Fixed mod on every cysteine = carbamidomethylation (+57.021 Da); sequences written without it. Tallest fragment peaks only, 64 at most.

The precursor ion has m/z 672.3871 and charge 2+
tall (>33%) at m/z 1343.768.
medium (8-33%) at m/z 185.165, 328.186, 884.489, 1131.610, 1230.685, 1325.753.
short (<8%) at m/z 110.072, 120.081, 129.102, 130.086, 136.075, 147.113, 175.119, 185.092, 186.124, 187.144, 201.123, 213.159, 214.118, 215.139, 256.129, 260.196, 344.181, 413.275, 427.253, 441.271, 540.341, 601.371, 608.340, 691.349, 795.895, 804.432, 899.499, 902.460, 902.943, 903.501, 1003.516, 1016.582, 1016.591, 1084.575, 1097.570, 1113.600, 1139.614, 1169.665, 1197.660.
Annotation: no ion series assigned
Candidates: not identified

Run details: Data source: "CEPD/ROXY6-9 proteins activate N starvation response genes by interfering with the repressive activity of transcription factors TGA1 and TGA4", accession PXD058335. The sample derives from Arabidopsis thaliana. The peptides come from proteins digested with trypsin. What were the spectra measured on? Q Exactive HF. These are deconvoluted peaks, so an ion of higher charge, the precursor included, can appear at its 1+ m/z.